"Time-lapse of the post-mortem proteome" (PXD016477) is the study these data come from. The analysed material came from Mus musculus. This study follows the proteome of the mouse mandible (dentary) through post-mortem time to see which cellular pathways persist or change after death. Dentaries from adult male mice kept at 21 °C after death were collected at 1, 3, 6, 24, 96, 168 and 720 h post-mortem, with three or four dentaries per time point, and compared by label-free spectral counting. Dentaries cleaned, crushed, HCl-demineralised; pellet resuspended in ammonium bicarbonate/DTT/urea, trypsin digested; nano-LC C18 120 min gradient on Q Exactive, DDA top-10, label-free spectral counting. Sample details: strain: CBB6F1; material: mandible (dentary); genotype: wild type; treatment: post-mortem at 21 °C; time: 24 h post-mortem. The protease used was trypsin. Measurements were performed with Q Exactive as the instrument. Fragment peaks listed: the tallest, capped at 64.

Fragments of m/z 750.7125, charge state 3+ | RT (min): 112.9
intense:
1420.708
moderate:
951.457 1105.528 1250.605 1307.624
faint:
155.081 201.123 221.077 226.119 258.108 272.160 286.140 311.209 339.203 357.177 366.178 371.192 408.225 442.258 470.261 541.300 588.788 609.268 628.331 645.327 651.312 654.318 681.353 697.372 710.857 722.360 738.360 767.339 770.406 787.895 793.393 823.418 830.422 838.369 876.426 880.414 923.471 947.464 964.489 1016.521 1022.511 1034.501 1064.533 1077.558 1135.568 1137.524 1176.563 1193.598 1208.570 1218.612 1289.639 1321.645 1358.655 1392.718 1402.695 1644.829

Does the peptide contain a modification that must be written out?
None to report.

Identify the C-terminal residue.
Aspartate [D].

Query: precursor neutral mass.
(m/z − 1.00728) × 3 = 2249.116 Da.

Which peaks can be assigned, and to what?
155.081 [PG internal], 201.123 [LS internal], 221.077 [y2], 226.119 [PGA internal], 258.108 [ADA internal], 272.160 [LAS internal], 286.140 [b3], 339.203 [LPGA internal], 357.177 [b4], 366.178 [HLD internal], 371.192 [ADAL internal], 470.261 [b5], 541.300 [b6], 628.331 [b7], 654.318 [b14^2+], 681.353 [b8-H2O], 710.857 [b15^2+], 770.406 [b9], 787.895 [b17^2+], 823.418 [b18^2+], 830.422 [y9], 923.471 [b20^2+], 964.489 [b11], 1307.624 [b14], 1392.718 [a15], 1402.695 [b15-H2O], 1420.708 [b15]

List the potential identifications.
VADALASAAGHLDDLPGALSALSD
Probability: 99%
Other candidates: none close